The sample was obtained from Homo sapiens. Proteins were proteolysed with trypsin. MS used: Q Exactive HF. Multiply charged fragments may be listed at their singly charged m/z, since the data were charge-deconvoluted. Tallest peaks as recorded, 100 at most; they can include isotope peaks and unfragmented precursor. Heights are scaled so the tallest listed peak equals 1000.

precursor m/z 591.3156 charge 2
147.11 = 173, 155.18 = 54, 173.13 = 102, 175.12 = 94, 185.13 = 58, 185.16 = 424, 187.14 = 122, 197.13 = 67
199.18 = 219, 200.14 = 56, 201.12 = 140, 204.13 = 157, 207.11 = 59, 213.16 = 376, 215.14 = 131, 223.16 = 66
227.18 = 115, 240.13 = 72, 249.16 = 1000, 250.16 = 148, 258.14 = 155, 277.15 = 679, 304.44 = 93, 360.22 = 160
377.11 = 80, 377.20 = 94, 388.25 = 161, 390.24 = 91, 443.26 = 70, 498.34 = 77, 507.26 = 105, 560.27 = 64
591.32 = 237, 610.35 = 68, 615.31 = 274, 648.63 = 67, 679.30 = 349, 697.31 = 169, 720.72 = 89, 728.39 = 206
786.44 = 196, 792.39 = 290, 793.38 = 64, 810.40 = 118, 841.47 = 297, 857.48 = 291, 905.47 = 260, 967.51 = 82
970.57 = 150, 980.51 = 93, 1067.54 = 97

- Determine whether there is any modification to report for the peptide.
  Yes, the peptide has oxidation on M7.

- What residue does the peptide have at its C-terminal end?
  K (lysine).

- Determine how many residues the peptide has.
  A total of 11 residues.

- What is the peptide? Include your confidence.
  YIIIGDM[+15.9949]GVGK (prob. 0.99)

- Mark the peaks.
  147.11 y1, 204.13 y2, 249.16 a2, 250.16 a2 isotope, 277.15 b2, 360.22 y4, 377.11 int(GDM[+15.9949]G), 390.24 b3, 443.26 y5-CH4SO, 507.26 y5, 591.32 prec++, 615.31 y7-CH4SO, 679.30 y7, 728.39 y8-CH4SO, 792.39 y8, 841.47 y9-CH4SO, 905.47 y9

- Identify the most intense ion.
  The ion a2 gives the peak at m/z 249.16; it corresponds to the first 2 residues (YI), charge 1+, minus CO.

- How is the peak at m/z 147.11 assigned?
  The ion y1 accounts for m/z 147.11: the last residue (K), charge 1+.